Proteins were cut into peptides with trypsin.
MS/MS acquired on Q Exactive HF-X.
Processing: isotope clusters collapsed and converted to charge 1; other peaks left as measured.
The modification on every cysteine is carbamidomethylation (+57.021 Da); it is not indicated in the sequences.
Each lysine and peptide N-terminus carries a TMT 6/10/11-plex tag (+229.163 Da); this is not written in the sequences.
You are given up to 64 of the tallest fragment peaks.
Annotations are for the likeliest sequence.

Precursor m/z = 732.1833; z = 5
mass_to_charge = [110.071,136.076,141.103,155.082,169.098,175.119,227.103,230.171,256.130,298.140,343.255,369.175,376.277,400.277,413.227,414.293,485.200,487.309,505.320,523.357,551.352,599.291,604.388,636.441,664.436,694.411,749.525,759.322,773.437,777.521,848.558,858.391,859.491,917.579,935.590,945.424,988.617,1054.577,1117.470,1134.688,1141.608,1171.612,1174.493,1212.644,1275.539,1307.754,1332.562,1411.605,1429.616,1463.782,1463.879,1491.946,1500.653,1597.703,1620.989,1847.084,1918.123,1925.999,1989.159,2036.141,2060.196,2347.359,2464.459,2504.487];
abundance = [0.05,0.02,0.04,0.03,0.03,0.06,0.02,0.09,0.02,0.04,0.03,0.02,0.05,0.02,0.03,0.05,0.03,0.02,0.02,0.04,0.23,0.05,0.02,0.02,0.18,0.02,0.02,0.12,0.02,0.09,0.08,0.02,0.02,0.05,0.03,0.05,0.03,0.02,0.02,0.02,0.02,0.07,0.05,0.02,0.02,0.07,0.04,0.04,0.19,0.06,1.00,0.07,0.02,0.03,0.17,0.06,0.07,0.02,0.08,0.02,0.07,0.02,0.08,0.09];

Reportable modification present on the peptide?
No, none.

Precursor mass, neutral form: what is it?
Evaluating 5 × (m/z − 1.00728) gives 3655.880 Da.

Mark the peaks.
b3 at 551.352, y14 at 1429.616, b4 at 664.436, b11 at 1620.989, y6 at 759.322, tag ion at 230.171, b5 at 777.521, b15 at 1989.159, b6 at 848.558, b10 at 1491.946, b14 at 1918.123, b16 at 2060.196, b13 at 1847.084, y1 at 175.119, y5 at 599.291, b2 at 414.293, y8 at 945.424, immonium H at 110.071, b7-H2O at 917.579, y11 at 1174.493, y14-H2O at 1411.605, y13 at 1332.562, internal-PEA at 298.140, internal-AP-CO at 141.103, a3 at 523.357, internal-AP at 169.098, b8-H2O at 988.617, internal-PGTGGD at 485.200, y3 at 413.227, y16 at 1597.703, internal-PG at 155.082, b7 at 935.590, b1 at 343.255, internal-PGT at 256.130, y12 at 1275.539, y7 at 858.391, internal-EP at 227.103, a4 at 636.441, internal-KE at 487.309, y10 at 1117.470, a5 at 749.525, y15 at 1500.653, b9 at 1134.688

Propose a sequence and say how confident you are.
#1 LAHLLASAQKEPEAAAPAPGTGGDSVCGETHR	0.99

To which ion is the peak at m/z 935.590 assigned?
The identity of the m/z 935.590 peak is b7: the first 7 residues (LAHLLAS), charge 1+.

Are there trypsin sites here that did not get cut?
1: after K10.

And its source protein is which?
Golgin subfamily A member 2 (GOLGA2, Q08379), residues 768 to 799.

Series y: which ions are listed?
y1, y3, y5, y6, y7, y8, y10, y11, y12, y13, y14, y15 and y16.